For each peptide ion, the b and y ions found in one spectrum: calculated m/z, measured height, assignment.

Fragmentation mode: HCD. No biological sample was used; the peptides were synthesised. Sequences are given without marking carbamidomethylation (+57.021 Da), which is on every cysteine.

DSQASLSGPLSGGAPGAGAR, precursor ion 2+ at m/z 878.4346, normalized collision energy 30
BEGIN PEAKS
175.119:15.75 [y1]
203.066:7.74 [b2]
303.178:12.41 [y3]
331.125:18.41 [b3]
402.162:19.03 [b4]
489.194:13.48 [b5]
528.289:55.42 [y6]
656.347:12.20 [y8]
689.310:8.65 [b7]
713.369:35.33 [y9]
713.376:35.33 [y17^2]
800.401:38.35 [y10]
1010.538:56.40 [y12]
1067.559:87.06 [y13]
1154.591:100.00 [y14]
1267.675:24.41 [y15]
1354.707:32.10 [y16]
1425.745:12.37 [y17]
END PEAKS

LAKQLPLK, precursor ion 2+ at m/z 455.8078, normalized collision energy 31
BEGIN PEAKS
147.113:100.00 [y1]
185.128:39.38 [b2]
260.197:11.21 [y2]
326.213:7.53 [b6^2]
357.250:71.97 [y3]
363.747:68.51 [y6^2]
399.266:88.72 [y7^2]
441.282:18.99 [b4]
470.334:28.69 [y4]
554.366:24.40 [b5]
598.392:51.90 [y5]
726.487:75.68 [y6]
764.503:8.80 [b7]
797.524:62.79 [y7]
END PEAKS

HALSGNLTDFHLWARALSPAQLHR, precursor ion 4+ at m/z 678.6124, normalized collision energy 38
BEGIN PEAKS
175.119:68.60 [y1]
209.103:100.00 [b2]
312.178:9.40 [y2]
322.187:15.32 [b3]
361.209:7.29 [y6^2]
409.219:4.76 [b4]
425.262:7.76 [y3]
466.241:7.92 [b5]
552.646:7.39 [y14^3]
553.320:21.69 [y4]
580.284:43.70 [b6]
597.289:6.20 [b11^2]
610.355:13.79 [y11^2]
624.358:7.95 [y5]
693.368:11.01 [b7]
703.394:44.26 [y12^2]
721.410:17.72 [y6]
759.936:42.19 [y13^2]
808.442:10.28 [y7]
828.466:22.99 [y14^2]
902.000:19.14 [y15^2]
909.442:14.60 [b9]
959.513:9.19 [y16^2]
1010.037:12.21 [y17^2]
END PEAKS

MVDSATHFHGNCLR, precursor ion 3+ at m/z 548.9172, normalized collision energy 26
BEGIN PEAKS
175.119:2.48 [y1]
231.116:10.32 [b2]
346.143:2.41 [b3]
452.216:0.65 [y7^2]
520.746:4.60 [y8^2]
562.277:0.43 [y4]
571.270:6.27 [y9^2]
606.788:4.97 [y10^2]
619.298:4.72 [y5]
650.304:17.26 [y11^2]
707.818:100.00 [y12^2]
756.357:6.27 [y6]
757.352:30.71 [y13^2]
903.425:3.80 [y7]
1040.484:0.78 [y8]
END PEAKS

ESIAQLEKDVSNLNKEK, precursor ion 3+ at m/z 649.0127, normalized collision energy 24
BEGIN PEAKS
147.113:30.57 [y1]
217.082:28.08 [b2]
330.166:14.62 [b3]
373.214:13.98 [y6^2]
401.203:8.89 [b4]
416.730:12.50 [y7^2]
466.264:34.42 [y8^2]
557.293:9.38 [b10^2]
587.825:7.93 [y10^2]
652.346:26.15 [y11^2]
708.888:48.97 [y12^2]
745.420:19.68 [y6]
772.918:49.73 [y13^2]
808.436:100.00 [y14^2]
832.452:36.77 [y7]
864.978:43.90 [y15^2]
908.494:17.19 [y16^2]
1014.510:16.03 [b9]
END PEAKS

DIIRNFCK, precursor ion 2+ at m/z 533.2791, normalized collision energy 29
BEGIN PEAKS
147.113:100.00 [y1]
229.118:56.69 [b2]
307.143:46.68 [y2]
342.202:5.58 [b3]
362.682:5.00 [y5^2]
380.211:4.96 [b6^2]
419.224:38.96 [y6^2]
475.766:99.76 [y7^2]
498.303:11.34 [b4]
568.255:11.91 [y4]
612.346:19.32 [b5]
724.356:24.80 [y5]
759.415:59.42 [b6]
837.440:52.44 [y6]
919.445:57.23 [b7]
END PEAKS

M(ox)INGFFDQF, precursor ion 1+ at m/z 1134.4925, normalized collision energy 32
BEGIN PEAKS
261.127:100.00 [b2]
294.145:37.57 [y2]
375.170:62.45 [b3]
409.172:14.78 [y3]
432.191:66.75 [b4]
556.240:11.57 [y4]
579.260:26.71 [b5]
END PEAKS